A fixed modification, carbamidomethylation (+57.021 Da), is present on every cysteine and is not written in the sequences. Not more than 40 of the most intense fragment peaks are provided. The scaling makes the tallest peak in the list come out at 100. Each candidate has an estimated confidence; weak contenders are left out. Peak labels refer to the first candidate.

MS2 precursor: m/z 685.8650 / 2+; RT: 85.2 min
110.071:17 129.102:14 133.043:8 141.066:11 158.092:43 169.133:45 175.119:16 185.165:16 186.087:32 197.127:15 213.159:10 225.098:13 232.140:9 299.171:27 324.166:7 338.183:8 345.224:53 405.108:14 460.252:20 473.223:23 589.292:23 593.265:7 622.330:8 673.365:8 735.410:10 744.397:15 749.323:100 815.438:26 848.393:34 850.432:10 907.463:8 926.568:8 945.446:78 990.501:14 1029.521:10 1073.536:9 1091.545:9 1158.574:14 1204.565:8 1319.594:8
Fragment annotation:
158.092 y1-NH3
175.119 y1
185.165 a2
213.159 b2
345.224 y3
673.365 y6
744.397 y7
815.438 y8
1029.521 y10
1158.574 y11
Best candidate: VLEDVAAAEQGLR
Chance of being right: 99%
Lower-ranked matches: none in contention
Theoretical neutral mass: 1369.7201 Da
Bond coverage: 7 of 12
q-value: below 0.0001
Source protein: Death-associated protein kinase 3 (Dapk3, O54784)
Species: Mus musculus
Apparently also in the isolation window: NALVSHLDGTTPVCEDIGR [z=3] - b2 186.087, y2 232.140, b3 299.171, y4 460.252, y5 589.292, b6 622.330, b7 735.410, y6 749.323, y7 848.393, b9 907.463, y8 945.446, y11 1204.565, y12 1319.594

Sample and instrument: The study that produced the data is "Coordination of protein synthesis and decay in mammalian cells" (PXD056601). The sample material stems from Mus musculus. The sample was digested using trypsin. Instrument: Orbitrap Exploris 480; fragmentation: HCD.